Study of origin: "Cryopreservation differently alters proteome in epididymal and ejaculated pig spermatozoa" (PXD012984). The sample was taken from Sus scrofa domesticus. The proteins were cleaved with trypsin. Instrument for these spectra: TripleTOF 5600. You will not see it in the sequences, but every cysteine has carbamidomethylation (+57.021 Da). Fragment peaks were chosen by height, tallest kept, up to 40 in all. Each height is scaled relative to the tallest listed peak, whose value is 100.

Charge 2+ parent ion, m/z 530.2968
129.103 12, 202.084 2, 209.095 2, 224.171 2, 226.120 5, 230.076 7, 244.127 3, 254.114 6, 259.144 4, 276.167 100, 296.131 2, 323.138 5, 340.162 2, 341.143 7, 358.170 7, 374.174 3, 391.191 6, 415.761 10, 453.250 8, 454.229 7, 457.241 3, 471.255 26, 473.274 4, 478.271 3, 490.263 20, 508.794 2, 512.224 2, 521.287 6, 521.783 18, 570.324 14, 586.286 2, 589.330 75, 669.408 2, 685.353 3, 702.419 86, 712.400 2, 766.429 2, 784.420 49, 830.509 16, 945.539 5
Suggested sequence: NDKLVVDTR, good
Modifications: none
Precursor mass error: +6.6 ppm
Residues whose order the peaks leave open: T8-R9
Fragment annotation: 276.17 = y2 | 391.19 = y3 | 490.26 = y4 | 589.33 = y5 | 702.42 = y6 | 830.51 = y7 | 415.76 = y7(2+) | 945.54 = y8 | 473.27 = y8(2+) | 230.08 = b2 | 358.17 = b3 | 471.26 = b4 | 570.32 = b5 | 784.42 = b7 | 259.14 = y2-NH3 | 374.17 = y3-NH3 | 340.16 = b3-H2O | 341.14 = b3-NH3 | 453.25 = b4-H2O | 454.23 = b4-NH3 | 202.08 = a2 | 521.29 = p-H2O(2+) | 521.78 = p-NH3(2+) | 244.13 = internal DK